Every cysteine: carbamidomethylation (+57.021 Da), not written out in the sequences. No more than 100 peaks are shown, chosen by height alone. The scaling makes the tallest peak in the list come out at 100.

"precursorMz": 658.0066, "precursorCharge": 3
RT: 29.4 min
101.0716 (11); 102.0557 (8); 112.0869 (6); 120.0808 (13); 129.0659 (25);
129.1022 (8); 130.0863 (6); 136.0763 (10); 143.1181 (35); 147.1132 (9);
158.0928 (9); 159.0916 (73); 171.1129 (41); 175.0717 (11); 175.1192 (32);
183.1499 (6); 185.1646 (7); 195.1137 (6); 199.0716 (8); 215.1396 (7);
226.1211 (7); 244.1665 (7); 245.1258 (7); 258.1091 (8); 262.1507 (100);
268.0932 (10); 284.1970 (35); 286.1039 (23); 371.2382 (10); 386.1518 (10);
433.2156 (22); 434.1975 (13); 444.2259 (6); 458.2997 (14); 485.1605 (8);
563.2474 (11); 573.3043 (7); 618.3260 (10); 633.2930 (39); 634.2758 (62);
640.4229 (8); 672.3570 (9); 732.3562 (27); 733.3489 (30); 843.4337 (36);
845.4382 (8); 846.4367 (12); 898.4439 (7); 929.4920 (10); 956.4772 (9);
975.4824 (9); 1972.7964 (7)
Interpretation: AVILQGSNDVELVAEGN[Deamidated]SR - 0.98
Elemental formula: C82H138N24O32
Calculated monoisotopic mass: 1970.9909 Da
Precursor error: +3.6 ppm
Explained intensity: 47%
Order taken from the database: A1-V2, L4-V10, G16-N17
Explained peaks:
immonium Q 101.0716
immonium E 102.0557
immonium R-NH3 112.0869
a2 143.1181
y1-NH3 158.0928
b2 171.1129
y1 175.1192
y2-NH3 245.1258
internal-AEG 258.1091
y2 262.1507
b3 284.1970
y4 434.1975
y5 563.2474
y6 634.2758
y7 733.3489
y8 846.4367
y9 975.4824

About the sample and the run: Material from Homo sapiens was analysed. Sample conditions: strain: normal human dermal fibroblasts; material: culture supernatant (secreted proteins); treatment: interleukin-1beta + dexamethasone; method: shotgun proteomics, Q Exactive. Protease used: trypsin. MS2 fragmentation method: HCD.